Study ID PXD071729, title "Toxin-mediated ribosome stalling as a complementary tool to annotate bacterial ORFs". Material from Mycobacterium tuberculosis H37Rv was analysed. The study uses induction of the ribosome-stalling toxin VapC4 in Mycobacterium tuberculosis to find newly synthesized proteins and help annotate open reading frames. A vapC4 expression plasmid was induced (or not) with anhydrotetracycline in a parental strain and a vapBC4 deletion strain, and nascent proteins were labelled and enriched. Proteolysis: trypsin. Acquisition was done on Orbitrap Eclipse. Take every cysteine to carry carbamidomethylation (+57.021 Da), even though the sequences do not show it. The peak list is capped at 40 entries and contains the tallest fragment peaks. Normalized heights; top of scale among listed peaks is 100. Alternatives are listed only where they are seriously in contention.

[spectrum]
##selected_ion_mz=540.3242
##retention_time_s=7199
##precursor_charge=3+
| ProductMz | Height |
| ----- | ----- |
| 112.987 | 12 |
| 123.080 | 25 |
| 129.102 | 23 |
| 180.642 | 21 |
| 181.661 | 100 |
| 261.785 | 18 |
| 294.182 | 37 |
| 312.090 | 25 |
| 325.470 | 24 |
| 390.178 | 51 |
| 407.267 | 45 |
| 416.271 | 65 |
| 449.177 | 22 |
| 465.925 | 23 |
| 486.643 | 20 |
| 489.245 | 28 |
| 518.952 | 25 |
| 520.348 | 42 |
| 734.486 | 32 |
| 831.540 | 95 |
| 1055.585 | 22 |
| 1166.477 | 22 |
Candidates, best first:
  NFQVVSIPTLILFK | confident, 99%
Calculated mass: 1617.9494 Da; Mass error: +0.8 ppm; Bonds covered: 7 of 13; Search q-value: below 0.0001; Measured neutral mass: 1617.951 Da; Order taken from the database: N1-Q3, V5-I7, T9-L10, F13-K14
Peak annotations: y1-18 = 129.102, y2 = 294.182, b3 = 390.178, y3 = 407.267, y7^2 = 416.271, b4 = 489.245, y4 = 520.348, y6 = 734.486, y7 = 831.540